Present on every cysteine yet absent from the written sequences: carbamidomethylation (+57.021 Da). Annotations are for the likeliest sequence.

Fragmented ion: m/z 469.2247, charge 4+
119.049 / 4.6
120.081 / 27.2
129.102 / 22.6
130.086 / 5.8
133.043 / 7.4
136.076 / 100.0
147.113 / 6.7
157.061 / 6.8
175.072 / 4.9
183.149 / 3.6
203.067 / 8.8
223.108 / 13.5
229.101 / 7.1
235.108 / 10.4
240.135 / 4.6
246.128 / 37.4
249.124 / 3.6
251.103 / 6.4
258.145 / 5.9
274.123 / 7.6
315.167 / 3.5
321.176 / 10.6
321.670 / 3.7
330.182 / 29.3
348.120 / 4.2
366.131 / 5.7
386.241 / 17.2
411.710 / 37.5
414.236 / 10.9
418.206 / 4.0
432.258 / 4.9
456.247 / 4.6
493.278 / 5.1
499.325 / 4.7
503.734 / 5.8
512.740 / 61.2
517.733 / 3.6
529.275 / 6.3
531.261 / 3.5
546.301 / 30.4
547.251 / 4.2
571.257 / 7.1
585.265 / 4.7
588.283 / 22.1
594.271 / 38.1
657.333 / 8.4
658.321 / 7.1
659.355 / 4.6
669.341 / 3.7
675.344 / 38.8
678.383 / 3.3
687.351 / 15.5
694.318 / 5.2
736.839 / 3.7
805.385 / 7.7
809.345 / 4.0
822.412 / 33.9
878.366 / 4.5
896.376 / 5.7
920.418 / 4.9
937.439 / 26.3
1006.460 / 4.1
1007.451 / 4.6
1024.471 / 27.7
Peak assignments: imm. F 120.081, y1-H2O 129.102, y1-NH3 130.086, a1 133.043, imm. Y 136.076, y1 147.113, SD-CO internal 175.072, SD internal 203.067, YS-CO internal 223.108, a2 246.128, YS internal 251.103, y2-H2O 258.145, b2 274.123, KEG internal 315.167, YSD-H2O internal 348.120, YSD internal 366.131, y6 2+ 411.710, KEGV internal 414.236, y3 432.258, y8-H2O 2+ 503.734, y8 2+ 512.740, b9-H2O 2+ 517.733, y4-NH3 529.275, b4 531.261, y4 546.301, b5-NH3 571.257, y9-H2O 2+ 585.265, b5 588.283, y9 2+ 594.271, y5-H2O 657.333, y5-NH3 658.321, a6 659.355, b6-H2O 669.341, y5 675.344, b6 687.351, y12 2+ 736.839, y6-NH3 805.385, y6 822.412, b8-NH3 920.418, b8 937.439, y8-H2O 1006.460, y8-NH3 1007.451, y8 1024.471
Top hit: CIKEGVYSDFENREK (secure)
Mods: only the fixed ones
Formula: C80H124N22O28S
Precursor error: +1.1 ppm
Bond coverage: 12 of 14
Stretches of unproven order: C1-I2, R13-E14

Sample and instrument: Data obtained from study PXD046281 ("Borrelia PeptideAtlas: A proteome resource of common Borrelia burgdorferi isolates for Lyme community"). This sample is of Borreliella burgdorferi origin. Experimental condition: run type: fraction series; strain: B31-5A4; extract: total proteome, high pH reversed-phase fractionation; fraction: fraction 10.